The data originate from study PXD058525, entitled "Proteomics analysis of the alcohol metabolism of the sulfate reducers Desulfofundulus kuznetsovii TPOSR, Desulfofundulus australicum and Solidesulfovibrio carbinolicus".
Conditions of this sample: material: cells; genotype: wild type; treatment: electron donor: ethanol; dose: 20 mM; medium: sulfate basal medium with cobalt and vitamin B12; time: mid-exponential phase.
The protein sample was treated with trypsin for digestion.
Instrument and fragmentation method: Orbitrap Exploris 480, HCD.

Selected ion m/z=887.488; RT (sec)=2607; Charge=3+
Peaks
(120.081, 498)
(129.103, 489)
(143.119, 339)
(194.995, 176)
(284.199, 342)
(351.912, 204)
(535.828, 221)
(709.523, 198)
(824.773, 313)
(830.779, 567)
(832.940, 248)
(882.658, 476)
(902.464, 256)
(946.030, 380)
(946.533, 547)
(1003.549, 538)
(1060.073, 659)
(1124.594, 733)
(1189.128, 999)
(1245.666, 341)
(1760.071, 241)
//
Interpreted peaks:
y1-18: 129.103
a2: 143.119
b3: 284.199
y21^3: 830.779
y14^2: 832.940
y16^2: 946.030
y16^2 M+1: 946.533
y17^2: 1003.549
y18^2: 1060.073
y19^2: 1124.594
y20^2: 1189.128
y21^2: 1245.666
Interpretation: GLLEEIDLLTLRAELREESMTTK
Match probability: 0.90
Modified residues: none
Share of listed intensity explained: 71%
Bond coverage: 7 of 22